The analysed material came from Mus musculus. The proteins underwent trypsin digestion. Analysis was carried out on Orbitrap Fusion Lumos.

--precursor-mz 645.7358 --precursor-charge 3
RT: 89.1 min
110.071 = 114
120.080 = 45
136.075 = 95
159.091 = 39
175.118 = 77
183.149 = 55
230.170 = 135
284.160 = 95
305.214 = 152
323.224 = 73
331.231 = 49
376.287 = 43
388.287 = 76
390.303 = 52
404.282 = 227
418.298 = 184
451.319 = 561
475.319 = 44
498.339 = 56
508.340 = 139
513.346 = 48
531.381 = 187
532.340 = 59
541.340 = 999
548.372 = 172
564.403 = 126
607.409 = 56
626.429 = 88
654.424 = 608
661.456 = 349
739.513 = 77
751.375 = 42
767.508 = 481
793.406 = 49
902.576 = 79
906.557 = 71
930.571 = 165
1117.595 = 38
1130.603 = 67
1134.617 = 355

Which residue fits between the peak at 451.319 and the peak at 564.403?
The gap comes to 113.084. The residue that fits is leucine or isoleucine (L/I), residue mass 113.084.

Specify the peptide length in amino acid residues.
12 amino acid residues.

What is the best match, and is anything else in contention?
(+304.21)-VHILYVGSTPLK(+304.21)
Chance of being right: 0.99

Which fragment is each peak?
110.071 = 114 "immonium H"
120.080 = 45 "n/a"
136.075 = 95 "immonium Y"
159.091 = 39 "n/a"
175.118 = 77 "n/a"
183.149 = 55 "n/a"
230.170 = 135 "n/a"
284.160 = 95 "n/a"
305.214 = 152 "cleaved tag"
323.224 = 73 "n/a"
331.231 = 49 "y3^2+"
376.287 = 43 "a1"
388.287 = 76 "n/a"
390.303 = 52 "n/a"
404.282 = 227 "b1"
418.298 = 184 "n/a"
451.319 = 561 "y1"
475.319 = 44 "n/a"
498.339 = 56 "n/a"
508.340 = 139 "n/a"
513.346 = 48 "a2"
531.381 = 187 "n/a"
532.340 = 59 "n/a"
541.340 = 999 "b2"
548.372 = 172 "n/a"
564.403 = 126 "y2"
607.409 = 56 "n/a"
626.429 = 88 "a3"
654.424 = 608 "b3"
661.456 = 349 "y3"
739.513 = 77 "a4"
751.375 = 42 "n/a"
767.508 = 481 "b4"
793.406 = 49 "n/a"
902.576 = 79 "a5"
906.557 = 71 "y6"
930.571 = 165 "b5"
1117.595 = 38 "n/a"
1130.603 = 67 "n/a"
1134.617 = 355 "n/a"

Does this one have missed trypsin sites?
Zero.